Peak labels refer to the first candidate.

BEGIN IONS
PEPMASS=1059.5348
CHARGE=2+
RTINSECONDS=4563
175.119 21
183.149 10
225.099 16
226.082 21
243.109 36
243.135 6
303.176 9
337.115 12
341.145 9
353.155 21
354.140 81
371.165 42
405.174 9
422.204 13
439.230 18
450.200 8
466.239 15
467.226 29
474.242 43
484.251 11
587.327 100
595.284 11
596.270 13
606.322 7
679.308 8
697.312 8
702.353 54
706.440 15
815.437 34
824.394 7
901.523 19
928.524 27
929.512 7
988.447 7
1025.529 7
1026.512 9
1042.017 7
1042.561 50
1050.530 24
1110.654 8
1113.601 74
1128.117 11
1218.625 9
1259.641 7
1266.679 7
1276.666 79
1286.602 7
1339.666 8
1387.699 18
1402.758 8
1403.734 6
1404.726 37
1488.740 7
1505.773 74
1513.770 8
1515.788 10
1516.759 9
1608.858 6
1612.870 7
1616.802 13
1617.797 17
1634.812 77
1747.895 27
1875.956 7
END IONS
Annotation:
m/z 175.119: y1+
m/z 225.099: b2-H2O+
m/z 226.082: b2-NH3+
m/z 243.109: b2+
m/z 243.135: int(IE)
m/z 303.176: y2+
m/z 353.155: b3-H2O+
m/z 354.140: b3-NH3+
m/z 371.165: b3+
m/z 466.239: b4-H2O+
m/z 467.226: b4-NH3+
m/z 474.242: y4+
m/z 484.251: b4+
m/z 587.327: y5+
m/z 595.284: b5-H2O+
m/z 596.270: b5-NH3+
m/z 697.312: b6-NH3+
m/z 702.353: y6+
m/z 815.437: y7+
m/z 824.394: b7-H2O+
m/z 928.524: y8+
m/z 1025.529: y9-NH3+
m/z 1042.561: y9+
m/z 1050.530: parent-H2O++
m/z 1113.601: y10+
m/z 1259.641: y11-NH3+
m/z 1276.666: y11+
m/z 1286.602: b11-NH3+
m/z 1387.699: y12-NH3+
m/z 1404.726: y12+
m/z 1488.740: y13-NH3+
m/z 1505.773: y13+
m/z 1616.802: y14-H2O+
m/z 1617.797: y14-NH3+
m/z 1634.812: y14+
m/z 1747.895: y15+
m/z 1875.956: y16+
Possible identities: {"QNQIETQYANLLDLGNQR": "high, 99%"}
Elemental formula: C89H144N28O32
Calculated monoisotopic mass: 2117.0501 Da
Mass error: +2.3 ppm
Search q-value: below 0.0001
Order taken from the database: Q1-N2, G15-N16

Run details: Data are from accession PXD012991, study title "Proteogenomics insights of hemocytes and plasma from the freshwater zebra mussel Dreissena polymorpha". The sample material stems from Dreissena polymorpha. Digestion enzyme: trypsin. Data acquired on Q Exactive.